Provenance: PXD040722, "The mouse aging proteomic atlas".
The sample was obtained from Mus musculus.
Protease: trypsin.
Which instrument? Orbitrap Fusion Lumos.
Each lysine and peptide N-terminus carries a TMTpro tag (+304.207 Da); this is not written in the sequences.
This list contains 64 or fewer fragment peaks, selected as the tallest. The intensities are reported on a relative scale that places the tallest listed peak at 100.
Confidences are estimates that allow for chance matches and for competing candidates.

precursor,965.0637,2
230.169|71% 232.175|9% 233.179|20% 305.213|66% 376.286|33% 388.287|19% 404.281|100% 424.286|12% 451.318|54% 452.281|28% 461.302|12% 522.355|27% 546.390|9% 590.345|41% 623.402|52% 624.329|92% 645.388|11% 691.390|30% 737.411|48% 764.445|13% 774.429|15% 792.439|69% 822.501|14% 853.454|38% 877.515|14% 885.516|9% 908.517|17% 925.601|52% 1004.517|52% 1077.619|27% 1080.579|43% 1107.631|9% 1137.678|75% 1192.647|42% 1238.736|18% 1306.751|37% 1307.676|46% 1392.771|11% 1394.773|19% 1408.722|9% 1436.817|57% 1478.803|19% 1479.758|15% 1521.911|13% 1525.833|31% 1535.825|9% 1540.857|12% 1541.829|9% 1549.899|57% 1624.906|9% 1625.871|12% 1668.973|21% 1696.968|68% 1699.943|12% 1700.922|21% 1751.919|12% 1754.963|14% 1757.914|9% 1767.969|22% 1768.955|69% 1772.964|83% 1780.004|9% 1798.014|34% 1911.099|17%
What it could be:
#1 VGETTPDKLFTL | 99%
Modified residues: only the fixed ones | Chemical formula: C76[13C]14H147N15[15N]4O26 | Calculated monoisotopic mass: 1928.1116 Da | Intensity explained: 44% | Protein: NADH dehydrogenase [ubiquinone] flavoprotein 2, mitochondrial (Ndufv2, Q9D6J6) | Taxon: Mus musculus | Precursor neutral mass: 1928.113 Da | Cleavage: one end was not made by the enzyme | Order not shown by the fragments: P6-D7
Fragment ions:
230.169|71% [unassigned] 232.175|9% [unassigned] 233.179|20% [unassigned] 305.213|66% [cleaved tag] 376.286|33% [a1] 388.287|19% [unassigned] 404.281|100% [b1] 424.286|12% [unassigned] 451.318|54% [unassigned] 452.281|28% [unassigned] 461.302|12% [b2] 522.355|27% [unassigned] 546.390|9% [unassigned] 590.345|41% [b3] 623.402|52% [unassigned] 624.329|92% [unassigned] 645.388|11% [int PDK] 691.390|30% [b4] 737.411|48% [unassigned] 764.445|13% [a5] 774.429|15% [b5-H2O] 792.439|69% [b5] 822.501|14% [unassigned] 853.454|38% [unassigned] 877.515|14% [unassigned] 885.516|9% [unassigned] 908.517|17% [unassigned] 925.601|52% [y5] 1004.517|52% [b7] 1077.619|27% [unassigned] 1080.579|43% [unassigned] 1107.631|9% [unassigned] 1137.678|75% [y7] 1192.647|42% [unassigned] 1238.736|18% [y8] 1306.751|37% [unassigned] 1307.676|46% [unassigned] 1392.771|11% [unassigned] 1394.773|19% [unassigned] 1408.722|9% [unassigned] 1436.817|57% [b8] 1478.803|19% [unassigned] 1479.758|15% [unassigned] 1521.911|13% [a9] 1525.833|31% [y11] 1535.825|9% [unassigned] 1540.857|12% [unassigned] 1541.829|9% [unassigned] 1549.899|57% [b9] 1624.906|9% [unassigned] 1625.871|12% [unassigned] 1668.973|21% [a10] 1696.968|68% [b10] 1699.943|12% [unassigned] 1700.922|21% [unassigned] 1751.919|12% [unassigned] 1754.963|14% [unassigned] 1757.914|9% [unassigned] 1767.969|22% [unassigned] 1768.955|69% [unassigned] 1772.964|83% [unassigned] 1780.004|9% [b11-H2O] 1798.014|34% [b11] 1911.099|17% [unassigned]